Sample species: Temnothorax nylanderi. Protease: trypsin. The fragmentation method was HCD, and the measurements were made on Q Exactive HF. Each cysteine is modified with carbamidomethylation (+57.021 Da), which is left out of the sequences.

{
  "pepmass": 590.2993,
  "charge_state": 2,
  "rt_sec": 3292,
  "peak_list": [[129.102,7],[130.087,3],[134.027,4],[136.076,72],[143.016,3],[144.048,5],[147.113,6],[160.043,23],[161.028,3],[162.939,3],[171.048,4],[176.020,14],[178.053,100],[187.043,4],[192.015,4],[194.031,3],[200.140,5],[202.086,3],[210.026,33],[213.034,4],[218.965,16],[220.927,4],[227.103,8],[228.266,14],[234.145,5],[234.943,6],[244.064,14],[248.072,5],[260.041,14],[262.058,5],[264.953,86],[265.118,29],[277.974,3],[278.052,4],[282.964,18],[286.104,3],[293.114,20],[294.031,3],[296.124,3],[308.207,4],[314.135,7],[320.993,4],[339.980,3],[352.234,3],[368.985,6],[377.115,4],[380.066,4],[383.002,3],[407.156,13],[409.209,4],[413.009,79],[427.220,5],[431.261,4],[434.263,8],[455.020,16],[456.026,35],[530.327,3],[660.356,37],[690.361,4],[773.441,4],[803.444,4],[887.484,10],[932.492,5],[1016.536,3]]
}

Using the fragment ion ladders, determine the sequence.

The neutral mass calculated from the precursor m/z 590.2993 and charge 2+ is 1178.584 Da.

y-ion ladder, read starting at the C-terminus, from H2O plus a proton (19.018):
y1 147.113: +128.095 = K
y2 234.145: +87.032 = S
y4 434.263: +200.118 = a gap (could be L/I + S, or T + V, in either order)
y6 660.356: +226.093 = a gap (could be E + P, in either order)
y7 773.441: +113.085 = L/I
y8 887.484: +114.043 = N
y9 1016.536: +129.052 = E
The gap from the last y ion to the whole peptide (MH+) is 163.06, which corresponds to Y

Reading the b ions from the N-terminus, with a proton (1.007) as the start:
b2 293.114: +292.107 = a gap (could be E + Y, in either order)
b3 407.156: +114.042 = N

Partial sequence: YENL[226.093 Da][200.118 Da]SK. Any L could be I.

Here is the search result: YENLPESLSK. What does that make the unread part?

- PE: calculated 226.095, observed 226.093
- SL: calculated 200.116, observed 200.118
The peptide's calculated mass is 1178.582 Da.

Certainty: firm
Peak assignments:
y1-18	129.102
y1-17	130.087
immonium Y	136.076
y1	147.113
y2	234.145
a2	265.118
b2	293.114
int PES-18	296.124
int PES	314.135
b3	407.156
int LPES	427.220
y4	434.263
y6	660.356
y7	773.441
y8	887.484
y9	1016.536
Apparently also in the isolation window: SCELCVGNIK [z=2] - b2 248.072, b3 377.115, y4 431.261, y6 690.361, y7 803.444, y8 932.492